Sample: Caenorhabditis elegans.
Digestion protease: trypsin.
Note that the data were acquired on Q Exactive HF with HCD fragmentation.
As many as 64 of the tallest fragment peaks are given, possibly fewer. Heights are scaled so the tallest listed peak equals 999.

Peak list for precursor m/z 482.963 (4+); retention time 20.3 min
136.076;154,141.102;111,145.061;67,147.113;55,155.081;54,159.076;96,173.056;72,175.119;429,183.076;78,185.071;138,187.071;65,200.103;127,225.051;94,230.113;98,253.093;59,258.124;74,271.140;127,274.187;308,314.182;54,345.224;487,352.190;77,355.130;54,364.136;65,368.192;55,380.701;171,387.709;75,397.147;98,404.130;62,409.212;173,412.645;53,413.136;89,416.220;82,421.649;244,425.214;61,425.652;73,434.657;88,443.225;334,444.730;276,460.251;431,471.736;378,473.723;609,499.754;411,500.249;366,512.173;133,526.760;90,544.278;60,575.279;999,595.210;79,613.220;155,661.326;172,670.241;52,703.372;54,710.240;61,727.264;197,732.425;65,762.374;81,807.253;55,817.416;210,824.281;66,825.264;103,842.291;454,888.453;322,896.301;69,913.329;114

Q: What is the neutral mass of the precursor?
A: 1927.823 Da, found by subtracting 1.00728 from the m/z and multiplying the difference by 4.

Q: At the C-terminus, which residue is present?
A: Arginine, i.e. R.

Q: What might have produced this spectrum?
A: DGSHDTNDAQAK[GG]DDAVR (0.99)

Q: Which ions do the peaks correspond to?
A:
145.06: a2
159.08: internal DA-CO
173.06: b2
175.12: y1
187.07: internal DA
200.10: internal AQ
253.09: internal HD
271.14: internal AQA
274.19: y2
314.18: internal AK[GG]
345.22: y3
355.13: b7-H2O++
364.14: b7++
397.15: b4
409.21: y6++
412.65: b8-H2O++
413.14: b8-NH3++
421.65: b8++
443.23: y4-NH3
444.73: y7++
460.25: y4
499.75: y8-H2O++
500.25: y8-NH3++
512.17: b5
544.28: y9++
575.28: y5
595.21: b6-H2O
613.22: b6
710.24: b7-NH3
727.26: b7
817.42: y6
824.28: b8-H2O
825.26: b8-NH3
842.29: b8
888.45: y7
896.30: b9-NH3
913.33: b9